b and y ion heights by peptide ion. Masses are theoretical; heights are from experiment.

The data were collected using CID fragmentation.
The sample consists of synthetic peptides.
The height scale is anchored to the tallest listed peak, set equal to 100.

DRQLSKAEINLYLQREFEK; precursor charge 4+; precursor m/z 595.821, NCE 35
<pre>
272.135[4%] = b(2);
276.155[3%] = y(2);
364.706[1%] = b(6)++;
385.875[3%] = b(10)+++;
400.194[21%] = b(3);
418.717[3%] = y(6)++;
423.224[7%] = y(3);
464.746[7%] = b(8)++;
475.259[6%] = y(7)++;
484.933[10%] = y(11)+++;
513.278[27%] = b(4);
515.619[1%] = b(13)+++;
521.288[7%] = b(9)++;
527.947[3%] = y(12)+++;
551.626[3%] = y(13)+++;
552.266[7%] = y(4);
556.790[18%] = y(8)++;
558.305[10%] = b(14)+++;
578.309[16%] = b(10)++;
600.310[21%] = b(5);
610.339[9%] = b(15)+++;
613.332[15%] = y(9)++;
623.335[6%] = y(15)+++;
634.852[9%] = b(11)++;
653.353[21%] = b(16)+++;
661.030[3%] = y(16)+++;
670.354[48%] = y(10)++;
702.376[24%] = b(17)+++;
703.716[4%] = y(17)+++;
708.367[15%] = y(5);
716.383[9%] = b(12)++;
726.896[70%] = y(11)++;
728.405[48%] = b(6);
745.390[69%] = b(18)+++;
755.750[3%] = y(18)+++;
772.925[4%] = b(13)++;
791.417[63%] = y(12)++;
799.442[3%] = b(7);
826.936[100%] = y(13)++;
836.426[7%] = y(6);
890.983[10%] = y(14)++;
915.005[3%] = b(15)++;
928.485[3%] = b(8);
934.499[4%] = y(15)++;
949.510[10%] = y(7);
979.526[4%] = b(16)++;
1053.061[1%] = b(17)++;
1112.573[4%] = y(8)
</pre>

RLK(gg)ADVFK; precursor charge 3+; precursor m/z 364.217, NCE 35
<pre>
147.113[21%] = y(1);
197.128[3%] = y(3)++;
254.642[5%] = y(4)++;
256.669[100%] = b(3)++;
270.192[32%] = b(2);
290.160[13%] = y(5)++;
292.187[30%] = b(4)++;
294.181[52%] = y(2);
349.701[75%] = b(5)++;
393.250[59%] = y(3);
399.235[34%] = b(6)++;
411.229[32%] = y(6)++;
467.771[12%] = y(7)++;
472.769[61%] = b(7)++;
508.277[71%] = y(4);
512.330[12%] = b(3);
579.314[70%] = y(5);
583.367[9%] = b(4);
698.394[2%] = b(5);
797.463[4%] = b(6)
</pre>

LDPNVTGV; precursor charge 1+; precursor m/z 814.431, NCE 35
<pre>
375.224[1%] = y(4);
440.214[3%] = b(4);
539.282[86%] = b(5);
586.320[100%] = y(6);
640.330[55%] = b(6);
697.352[29%] = b(7);
701.346[2%] = y(7)
</pre>

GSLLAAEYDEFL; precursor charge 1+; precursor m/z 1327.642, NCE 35
<pre>
513.303[1%] = b(6);
642.346[6%] = b(7);
686.303[2%] = y(5);
805.409[12%] = b(8);
815.346[4%] = y(6);
886.383[8%] = y(7);
920.436[10%] = b(9);
957.420[4%] = y(8);
1049.479[40%] = b(10);
1070.504[3%] = y(9);
1183.588[2%] = y(10);
1196.547[100%] = b(11)
</pre>

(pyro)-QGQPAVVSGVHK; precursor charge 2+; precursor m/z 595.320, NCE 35
<pre>
169.061[1%] = b(2);
284.172[6%] = y(2);
297.119[24%] = b(3);
383.240[1%] = y(3);
394.172[25%] = b(4);
398.737[2%] = y(8)++;
440.262[9%] = y(4);
447.264[52%] = y(9)++;
465.209[63%] = b(5);
527.294[50%] = y(5);
564.278[40%] = b(6);
626.362[100%] = y(6);
663.346[11%] = b(7);
725.430[40%] = y(7);
750.378[1%] = b(8);
796.468[9%] = y(8);
893.520[28%] = y(9);
906.468[2%] = b(10);
1043.527[9%] = b(11)
</pre>

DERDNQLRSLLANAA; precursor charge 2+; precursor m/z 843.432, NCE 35
<pre>
401.178[4%] = b(3);
514.249[2%] = b(8)++;
516.205[5%] = b(4);
572.340[2%] = y(6);
585.833[1%] = y(11)++;
630.248[1%] = b(5);
643.347[2%] = y(12)++;
659.372[3%] = y(7);
670.849[3%] = b(11)++;
706.368[3%] = b(12)++;
721.397[13%] = y(13)++;
758.306[2%] = b(6);
763.390[7%] = b(13)++;
785.918[100%] = y(14)++;
798.908[14%] = b(14)++;
815.473[5%] = y(8);
871.390[1%] = b(7);
928.557[2%] = y(9);
1027.492[1%] = b(8);
1056.616[1%] = y(10);
1170.659[10%] = y(11);
1285.686[2%] = y(12)
</pre>

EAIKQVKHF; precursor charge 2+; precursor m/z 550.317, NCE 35
<pre>
166.086[15%] = y(1);
201.087[15%] = b(2);
303.145[100%] = y(2);
314.171[7%] = b(3);
393.735[15%] = y(6)++;
431.240[19%] = y(3);
442.266[15%] = b(4);
450.277[100%] = y(7)++;
467.777[96%] = b(8)++;
485.795[30%] = y(8)++;
530.309[19%] = y(4);
570.325[11%] = b(5);
658.367[26%] = y(5);
669.393[41%] = b(6);
786.462[19%] = y(6);
797.488[63%] = b(7);
899.546[11%] = y(7);
934.547[7%] = b(8)
</pre>